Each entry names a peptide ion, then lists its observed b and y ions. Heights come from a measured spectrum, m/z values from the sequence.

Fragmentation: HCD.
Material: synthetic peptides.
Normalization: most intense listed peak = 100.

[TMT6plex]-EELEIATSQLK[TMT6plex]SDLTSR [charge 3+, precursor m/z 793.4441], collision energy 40
175.119:36% (y1), 262.151:9% (y2), 359.213:37% (b1), 363.199:8% (y3), 476.283:89% (y4), 488.255:59% (b2), 518.303:3% (y7^2), 574.845:4% (y8^2)
591.310:6% (y5), 601.339:32% (b3), 638.875:4% (y9^2), 678.342:14% (y6), 682.391:4% (y10^2), 730.382:100% (b4), 732.915:6% (y11^2), 768.433:5% (y12^2)
824.975:7% (y13^2), 843.466:37% (b5), 850.995:3% (b11^2), 889.497:4% (y14^2), 914.503:19% (b6), 952.025:13% (b13^2), 1010.560:3% (y16^2), 1015.551:6% (b7)
1035.600:7% (y7), 1102.583:7% (b8), 1148.684:4% (y8), 1343.726:2% (b10), 1363.774:4% (y10), 1464.822:4% (y11), 1535.859:5% (y12), 1648.943:2% (y13)

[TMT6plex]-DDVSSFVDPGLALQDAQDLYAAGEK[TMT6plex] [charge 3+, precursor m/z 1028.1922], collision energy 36
345.197:2% (b1), 376.276:15% (y1), 460.224:10% (b2), 505.318:6% (y2), 559.292:6% (b3), 562.340:34% (y3), 633.377:28% (y4), 646.325:8% (b4)
704.414:32% (y5), 733.357:13% (b5), 867.477:28% (y6), 880.425:27% (b6), 979.493:33% (b7), 980.561:15% (y7), 1094.520:100% (b8), 1191.573:1% (b9)
1223.647:7% (y9), 1248.595:15% (b10), 1294.684:6% (y10), 1361.679:10% (b11), 1409.711:8% (y11), 1432.716:10% (b12), 1537.770:3% (y12), 1545.800:3% (b13)
1650.854:1% (y13)

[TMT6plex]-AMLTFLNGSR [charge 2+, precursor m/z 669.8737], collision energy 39
175.119:76% (y1), 262.151:7% (y2), 301.207:94% (b1), 319.172:18% (y3), 432.248:86% (b2), 433.215:13% (y4), 545.332:60% (b3), 646.380:100% (b4)
693.368:22% (y6), 793.448:78% (b5), 794.416:57% (y7), 906.532:31% (b6), 907.500:45% (y8), 1020.575:16% (b7), 1038.540:42% (y9), 1077.596:5% (b8)
1164.628:18% (b9)

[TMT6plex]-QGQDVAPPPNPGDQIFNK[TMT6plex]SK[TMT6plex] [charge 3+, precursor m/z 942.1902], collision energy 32
358.229:11% (b1), 376.276:6% (y1), 410.786:2% (y3^2), 415.250:3% (b2), 463.308:7% (y2), 467.808:4% (y4^2), 541.342:8% (y5^2), 543.309:6% (b3)
597.884:5% (y6^2), 658.336:39% (b4), 661.913:26% (y7^2), 719.427:3% (y8^2), 757.404:30% (b5), 796.464:42% (y10^2), 820.566:4% (y3), 828.441:100% (b6)
853.486:2% (y11^2), 902.012:11% (y12^2), 925.494:8% (b7), 934.609:7% (y4), 950.538:26% (y13^2), 999.065:53% (y14^2), 1034.583:6% (y15^2), 1081.677:10% (y5)
1084.117:2% (y16^2), 1181.631:1% (b18^2), 1194.761:2% (y6), 1233.642:7% (b10), 1234.171:1% (y19^2), 1322.820:3% (y7), 1502.744:1% (b13), 1591.921:3% (y10)

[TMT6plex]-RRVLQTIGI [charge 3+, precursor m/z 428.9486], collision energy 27
132.102:26% (y1), 189.123:52% (y2), 441.795:7% (b5^2), 492.319:59% (b6^2), 548.861:70% (b7^2), 577.372:100% (b8^2)

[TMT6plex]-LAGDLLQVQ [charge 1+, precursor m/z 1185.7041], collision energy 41
147.076:2% (y1), 343.254:19% (b1), 414.291:10% (b2), 471.313:5% (b3), 586.340:100% (b4), 699.424:22% (b5), 812.508:10% (b6), 940.567:4% (b7)

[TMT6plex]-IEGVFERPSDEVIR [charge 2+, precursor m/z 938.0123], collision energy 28
175.119:35% (y1), 288.203:4% (y2), 343.254:6% (b1), 387.271:20% (y3), 472.297:14% (b2), 516.314:100% (y4), 628.387:3% (b4), 631.341:3% (y5)
680.359:10% (b10^2), 702.367:64% (y12^2), 744.880:3% (b11^2), 766.889:6% (y13^2), 775.455:3% (b5), 815.426:16% (y7), 850.956:9% (b13^2), 904.498:18% (b6)
971.527:18% (y8), 1060.599:10% (b7), 1359.711:64% (b10), 1403.728:7% (y12), 1488.753:5% (b11), 1700.906:11% (b13)

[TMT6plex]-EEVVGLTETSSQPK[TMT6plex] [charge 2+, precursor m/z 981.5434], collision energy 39
359.213:22% (b1), 376.276:28% (y1), 473.328:100% (y2), 488.255:73% (b2), 587.324:60% (b3), 601.387:5% (y3), 686.392:39% (b4), 688.419:10% (y4)
743.414:31% (b5), 775.451:9% (y5), 856.498:23% (b6), 876.499:11% (y6), 957.545:8% (b7), 1005.541:5% (y7), 1086.588:10% (b8), 1106.589:10% (y8)
1187.636:5% (b9), 1276.695:11% (y10), 1375.763:7% (y11)

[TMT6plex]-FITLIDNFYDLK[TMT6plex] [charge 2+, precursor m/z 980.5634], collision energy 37
376.276:48% (y1), 377.239:90% (b1), 489.360:100% (y2), 490.323:51% (b2), 591.370:71% (b3), 604.387:25% (y3), 704.454:58% (b4), 767.450:24% (y4)
817.539:27% (b5), 914.518:13% (y5), 932.565:44% (b6), 1028.561:34% (y6), 1046.608:17% (b7), 1143.588:27% (y7), 1193.677:11% (b8), 1256.672:19% (y8)
1356.740:4% (b9), 1369.756:8% (y9), 1470.804:16% (y10), 1471.767:24% (b10), 1583.888:8% (y11), 1584.851:6% (b11)

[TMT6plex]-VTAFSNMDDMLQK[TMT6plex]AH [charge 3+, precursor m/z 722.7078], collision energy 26
156.077:100% (y1), 227.114:34% (y2), 292.690:9% (y3^2), 329.239:15% (b1), 356.719:15% (y4^2), 413.261:19% (y5^2), 430.286:5% (b2), 478.781:36% (y6^2)
501.323:14% (b3), 536.295:33% (y7^2), 584.372:31% (y3), 593.808:5% (y8^2), 648.392:24% (b4), 659.328:8% (y9^2), 712.430:44% (y4), 716.350:20% (y10^2)
735.424:14% (b5), 759.866:3% (y11^2), 825.514:20% (y5), 849.467:24% (b6), 868.919:3% (y13^2), 919.442:8% (y14^2), 956.555:9% (y6), 970.505:46% (b13^2)
980.507:6% (b7), 1006.023:93% (b14^2), 1071.582:5% (y7), 1095.534:12% (b8), 1186.609:7% (y8), 1210.561:30% (b9), 1341.602:12% (b10), 1454.686:5% (b11)